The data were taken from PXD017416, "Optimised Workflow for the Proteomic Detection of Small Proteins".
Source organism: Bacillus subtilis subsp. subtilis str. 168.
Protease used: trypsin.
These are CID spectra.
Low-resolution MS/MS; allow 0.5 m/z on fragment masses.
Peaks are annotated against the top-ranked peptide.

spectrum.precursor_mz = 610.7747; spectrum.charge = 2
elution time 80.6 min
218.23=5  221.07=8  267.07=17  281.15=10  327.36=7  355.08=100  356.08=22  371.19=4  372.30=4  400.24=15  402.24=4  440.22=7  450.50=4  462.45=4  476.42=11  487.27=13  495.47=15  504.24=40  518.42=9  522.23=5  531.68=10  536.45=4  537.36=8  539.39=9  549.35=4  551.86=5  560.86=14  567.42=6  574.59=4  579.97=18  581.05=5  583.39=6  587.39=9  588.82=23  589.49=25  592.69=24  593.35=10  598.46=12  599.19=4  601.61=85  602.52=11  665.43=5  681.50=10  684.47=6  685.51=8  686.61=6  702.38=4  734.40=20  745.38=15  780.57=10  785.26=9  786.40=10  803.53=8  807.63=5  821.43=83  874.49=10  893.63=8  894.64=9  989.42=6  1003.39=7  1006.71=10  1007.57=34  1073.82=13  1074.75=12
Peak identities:
mz,ion
218.23,y(2)
476.42,y(4)
734.40,y(6)
821.43,y(7)
1007.57,y(8)
504.24,y(8)(2+)
560.86,y(9)(2+)
400.24,b(3)
487.27,b(4)
745.38,b(6)
874.49,b(7)
1003.39,b(8)
402.24,y(7)-H2O(2+)
989.42,y(8)-H2O
495.47,y(8)-H2O(2+)
551.86,y(9)-H2O(2+)
372.30,a(3)
601.61,precursor-H2O(2+)
Possible peptides:
- (carb)-GLWSEEEEAK - probable
Chemical formula: C52H77N13O21
Matched intensity: 42%
From protein: Pyruvate dehydrogenase E1 component subunit alpha (pdhA, P21881)
Species: Bacillus subtilis
Residues the ladder does not order: A9-K10